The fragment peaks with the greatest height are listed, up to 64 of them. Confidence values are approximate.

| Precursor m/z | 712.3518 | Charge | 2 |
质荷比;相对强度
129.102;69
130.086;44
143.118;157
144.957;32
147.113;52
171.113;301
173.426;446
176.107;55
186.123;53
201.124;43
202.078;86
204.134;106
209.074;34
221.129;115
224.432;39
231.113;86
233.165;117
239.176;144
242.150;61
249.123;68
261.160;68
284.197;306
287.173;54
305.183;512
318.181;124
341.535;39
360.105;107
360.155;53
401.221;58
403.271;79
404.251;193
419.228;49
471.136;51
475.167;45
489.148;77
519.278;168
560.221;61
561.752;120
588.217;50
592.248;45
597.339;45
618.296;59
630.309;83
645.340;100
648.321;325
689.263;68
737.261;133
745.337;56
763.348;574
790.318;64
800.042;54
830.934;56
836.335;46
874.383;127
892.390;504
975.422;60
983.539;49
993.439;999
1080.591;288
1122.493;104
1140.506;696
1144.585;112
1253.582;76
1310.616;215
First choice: IGIFTEDEDVTGK (confidence 99%)
Modifications: none
Formula: C62H98N14O24
Mass error: +0.8 ppm
Backbone bonds with an ion: 12 of 12
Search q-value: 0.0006
From protein: Calcium-transporting ATPase (atp2a1l, A0A1S3NFL1)
Organism: Salmo salar
Neutral mass: 1422.689 Da
Residues the ladder does not order: none
Labelled peaks: 147.11 (y1+) | 204.13 (y2+) | 305.18 (y3+) | 404.25 (y4+) | 519.28 (y5+) | 648.32 (y6+) | 763.35 (y7+) | 892.39 (y8+) | 993.44 (y9+) | 1140.51 (y10+) | 1253.58 (y11+) | 1310.62 (y12+) | 171.11 (b2+) | 284.20 (b3+) | 129.10 (y1-H2O+) | 130.09 (y1-NH3+) | 186.12 (y2-H2O+) | 287.17 (y3-H2O+) | 630.31 (y6-H2O+) | 745.34 (y7-H2O+) | 874.38 (y8-H2O+) | 975.42 (y9-H2O+) | 1122.49 (y10-H2O+) | 561.75 (y10-H2O++) | 618.30 (y11-H2O++) | 143.12 (a2+) | 201.12 (internal VT) | 221.13 (internal FT-CO) | 231.11 (internal FT-H2O) | 233.17 (internal IF-CO) | 249.12 (internal FT) | 261.16 (internal IF) | 318.18 (internal GIF) | 360.11 (internal DED) | 419.23 (internal GIFT) | 475.17 (internal TEDE) | 489.15 (internal EDED)

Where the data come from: Enzymatic digestion was performed using trypsin. Instrument and fragmentation method: Orbitrap Fusion, HCD.